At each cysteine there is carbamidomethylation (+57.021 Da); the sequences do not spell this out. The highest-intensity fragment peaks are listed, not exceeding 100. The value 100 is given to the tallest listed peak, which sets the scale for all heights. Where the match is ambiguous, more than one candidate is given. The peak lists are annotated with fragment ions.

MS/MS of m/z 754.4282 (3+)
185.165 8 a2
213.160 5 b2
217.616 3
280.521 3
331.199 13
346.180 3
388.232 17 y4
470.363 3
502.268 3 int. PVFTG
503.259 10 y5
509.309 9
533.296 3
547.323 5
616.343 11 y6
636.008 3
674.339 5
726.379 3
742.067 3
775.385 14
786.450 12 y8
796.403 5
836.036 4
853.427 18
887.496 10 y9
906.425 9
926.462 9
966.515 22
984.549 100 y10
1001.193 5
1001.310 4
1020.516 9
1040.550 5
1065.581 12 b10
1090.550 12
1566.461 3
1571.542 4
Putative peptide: IVPVFTGFFGLVPTGLLN[Deamidated]GVGR, 0.90
Calculated mass: 2260.2620 Da
Share of listed intensity explained: 51%
Bonds covered: 8 of 21
Source protein: Aspartokinase (HOM3, P10869)
Residues: 209-230

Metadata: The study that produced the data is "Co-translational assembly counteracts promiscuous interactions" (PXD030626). Sample organism: Saccharomyces cerevisiae. The sample: material: affinity pull-down eluate. Cleavage enzyme: trypsin. MS/MS acquired on Orbitrap Fusion Lumos. Where isotope peaks gave a fragment's charge, it was converted to its singly charged m/z.